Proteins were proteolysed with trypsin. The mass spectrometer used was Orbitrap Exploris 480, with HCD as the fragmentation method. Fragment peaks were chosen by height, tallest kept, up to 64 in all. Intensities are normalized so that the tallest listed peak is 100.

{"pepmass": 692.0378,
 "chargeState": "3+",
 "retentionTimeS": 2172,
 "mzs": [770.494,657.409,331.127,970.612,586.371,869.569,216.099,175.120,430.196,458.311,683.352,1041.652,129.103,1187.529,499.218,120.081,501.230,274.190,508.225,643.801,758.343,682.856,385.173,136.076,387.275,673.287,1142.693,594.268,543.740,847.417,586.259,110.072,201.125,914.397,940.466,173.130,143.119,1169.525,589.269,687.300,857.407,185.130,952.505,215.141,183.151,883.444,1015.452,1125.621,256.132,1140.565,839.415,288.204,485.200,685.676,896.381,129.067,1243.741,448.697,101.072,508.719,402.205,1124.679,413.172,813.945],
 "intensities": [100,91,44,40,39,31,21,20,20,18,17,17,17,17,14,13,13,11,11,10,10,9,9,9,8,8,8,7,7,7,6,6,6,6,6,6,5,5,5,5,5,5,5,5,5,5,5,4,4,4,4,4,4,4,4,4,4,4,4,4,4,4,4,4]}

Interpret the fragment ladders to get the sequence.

Given a precursor m/z of 692.0378 and a charge of 3+, the neutral mass equals 2073.092 Da.

y ladder from the C-terminus, baseline water + proton = 19.018:
y1 175.120: +156.102 = R
y2 274.190: +99.070 = V
y3 387.275: +113.085 = L/I
y4 458.311: +71.036 = A
y5 586.371: +128.060 = Q
y6 657.409: +71.038 = A
y7 770.494: +113.085 = L/I
y8 869.569: +99.075 = V
y9 970.612: +101.043 = T
y10 1041.652: +71.040 = A
y11 1142.693: +101.041 = T
y12 1243.741: +101.048 = T
MH+ - last y ion: 830.36 = a stretch that the mass alone does not identify

Beginning at a proton (1.007), read the b ions from the N-terminus:
b2 216.099: +215.092 = a gap that may be N + T, or Q + S (this step gives no order)
b3 331.127: +115.028 = D
b4 430.196: +99.069 = V
b5 501.230: +71.034 = A
b7 673.287: +172.057 = a gap that may be D + G (this step gives no order)

Joining the ladders at b 673.287 and y 1243.741: 158.08 = a gap that may be A + S, or G + T (this step gives no order)

Putting the steps together: <gap 215.092>DVA<gap 172.057><gap 158.08>TTATVLAQALVR. This is not a full sequence. Each L may be isoleucine.

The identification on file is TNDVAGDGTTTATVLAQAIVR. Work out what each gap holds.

TN weighs 215.091, for the gap of 215.092.
GD weighs 172.048, for the gap of 172.057.
GT weighs 158.069, for the gap of 158.08.
The whole peptide comes to 2073.070 Da, against 2073.092 measured.

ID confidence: almost certain
Labelled peaks: 101.07 is imm(Q); 129.07 is int AG; 173.13 is int TV-CO; 175.12 is y1; 185.13 is int LA; 201.13 is int TV; 216.10 is b2; 274.19 is y2; 331.13 is b3; 387.28 is y3; 413.17 is b4-NH3; 430.20 is b4; 458.31 is y4; 501.23 is b5; 586.37 is y5; 657.41 is y6; 673.29 is b7; 770.49 is y7; 813.95 is y17-H2O 2+; 869.57 is y8; 914.40 is b10-H2O; 970.61 is y9; 1015.45 is b11-H2O; 1041.65 is y10; 1124.68 is y11-H2O; 1142.69 is y11; 1187.53 is b13-H2O; 1243.74 is y12